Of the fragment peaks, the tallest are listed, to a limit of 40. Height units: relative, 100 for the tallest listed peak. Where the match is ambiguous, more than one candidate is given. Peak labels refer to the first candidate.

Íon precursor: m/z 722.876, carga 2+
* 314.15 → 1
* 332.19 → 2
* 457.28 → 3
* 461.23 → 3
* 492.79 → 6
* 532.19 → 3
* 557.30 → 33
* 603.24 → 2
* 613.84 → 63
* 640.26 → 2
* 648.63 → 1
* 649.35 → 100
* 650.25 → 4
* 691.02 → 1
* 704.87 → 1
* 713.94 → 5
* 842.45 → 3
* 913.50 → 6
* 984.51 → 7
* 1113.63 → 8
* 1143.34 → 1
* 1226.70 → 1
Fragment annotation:
332.19	y(3) +LAE
461.23	y(4) +E
532.19	y(5) +A
842.45	b(5)
913.50	b(6) +A
984.51	b(7) +A
1113.63	b(8) +E
1226.70	b(9) +L
314.15	y(3)-H2O
713.94	precursor-H2O++
Sequence: (tmt)-NQEQLAAELAE
Reliability: 0.90
Other candidates: nothing close
Modifications: a TMT 6/10/11-plex tag on the N-terminus | Formula: C58[13C]4H102N15[15N]O23 | Calculated mass: 1443.7408 Da | Share of listed intensity explained: 16% | Bonds covered: 5 of 10 | From protein: Radixin (Rdx, Q5PQK5) | Location: 454-464 | Specificity: one end was not made by the enzyme | Residues the ladder does not order: N1-L5, A10-E11

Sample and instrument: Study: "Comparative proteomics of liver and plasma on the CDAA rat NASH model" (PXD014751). The biological material was derived from Rattus norvegicus. Sample conditions: strain: Han Wistar (RjHan:WI); time: 12 weeks on diet; diet: CDAA and CSAA animals mixed in one TMT plex. Proteolytic enzyme: trypsin. The instrument in this experiment was Orbitrap Fusion Lumos; ions were fragmented by CID. MS2 resolution: low (0.5 m/z tolerance).